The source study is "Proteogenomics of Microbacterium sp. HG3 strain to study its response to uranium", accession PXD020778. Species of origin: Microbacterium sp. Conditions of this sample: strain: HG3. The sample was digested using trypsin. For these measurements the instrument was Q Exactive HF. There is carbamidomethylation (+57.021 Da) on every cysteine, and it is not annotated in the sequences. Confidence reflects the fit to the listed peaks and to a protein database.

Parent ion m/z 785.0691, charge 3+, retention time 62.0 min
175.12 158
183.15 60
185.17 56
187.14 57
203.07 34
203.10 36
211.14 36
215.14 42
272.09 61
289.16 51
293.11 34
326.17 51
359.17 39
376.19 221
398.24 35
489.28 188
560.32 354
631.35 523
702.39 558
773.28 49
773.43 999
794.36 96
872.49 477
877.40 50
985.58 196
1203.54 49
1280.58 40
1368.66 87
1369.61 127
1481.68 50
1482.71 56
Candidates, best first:
  YEAHHGVTISDSALVAAAALSNR (near certain, 99%)
PTMs: none
Chemical formula: C101H161N31O34
Calculated mass: 2352.1822 Da
Precursor error: +1.4 ppm
Backbone bonds with an ion: 12 of 22
Observed mass: 2352.185 Da
What each peak is: 175.12 y1, 187.14 internal TI-CO, 203.07 internal SD, 215.14 internal TI, 289.16 y2, 293.11 b2, 359.17 y3-NH3, 376.19 y3, 489.28 y4, 560.32 y5, 631.35 y6, 702.39 y7, 773.43 y8, 794.36 b7, 872.49 y9, 877.40 b8-H2O, 985.58 y10, 1481.68 b14